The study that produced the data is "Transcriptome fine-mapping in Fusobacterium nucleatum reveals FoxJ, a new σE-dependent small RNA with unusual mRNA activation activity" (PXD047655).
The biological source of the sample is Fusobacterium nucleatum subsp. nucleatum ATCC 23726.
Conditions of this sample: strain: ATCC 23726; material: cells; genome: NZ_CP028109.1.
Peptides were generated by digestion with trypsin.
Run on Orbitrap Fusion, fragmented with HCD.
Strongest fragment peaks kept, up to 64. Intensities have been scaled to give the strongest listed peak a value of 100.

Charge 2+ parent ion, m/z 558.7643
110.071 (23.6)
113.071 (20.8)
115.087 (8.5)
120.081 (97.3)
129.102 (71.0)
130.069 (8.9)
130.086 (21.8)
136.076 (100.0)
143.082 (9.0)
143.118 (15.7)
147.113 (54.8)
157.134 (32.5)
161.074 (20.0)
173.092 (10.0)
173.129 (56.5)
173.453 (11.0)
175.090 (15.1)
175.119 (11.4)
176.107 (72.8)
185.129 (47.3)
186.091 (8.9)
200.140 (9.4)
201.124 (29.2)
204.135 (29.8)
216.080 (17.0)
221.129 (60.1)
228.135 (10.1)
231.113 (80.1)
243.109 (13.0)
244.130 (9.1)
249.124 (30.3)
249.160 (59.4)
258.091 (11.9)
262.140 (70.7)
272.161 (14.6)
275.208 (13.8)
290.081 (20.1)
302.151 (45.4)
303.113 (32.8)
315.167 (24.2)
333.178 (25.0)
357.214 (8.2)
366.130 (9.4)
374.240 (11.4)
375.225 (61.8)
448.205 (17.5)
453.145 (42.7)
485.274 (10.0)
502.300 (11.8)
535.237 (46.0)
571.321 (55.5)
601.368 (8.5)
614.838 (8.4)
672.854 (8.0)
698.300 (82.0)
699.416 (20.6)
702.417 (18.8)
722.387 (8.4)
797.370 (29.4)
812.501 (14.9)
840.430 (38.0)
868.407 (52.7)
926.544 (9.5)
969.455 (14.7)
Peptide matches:
- FTAVYSDEGK - 99%
Molecular formula: C50H73N11O18; Precursor error: +0.5 ppm; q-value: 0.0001; Order not shown by the fragments: none
Annotation: imm(F) = 120.081, y1-H2O+ = 129.102, y1-NH3+ = 130.086, imm(Y) = 136.076, y1+ = 147.113, int(TA) = 173.092, y2+ = 204.135, a2+ = 221.129, b2-H2O+ = 231.113, b2+ = 249.124, int(TAV) = 272.161, b3-H2O+ = 302.151, y3-H2O+ = 315.167, y3+ = 333.178, int(YSD) = 366.130, y4+ = 448.205, y5+ = 535.237, y6+ = 698.300, y7+ = 797.370, y8+ = 868.407, y9+ = 969.455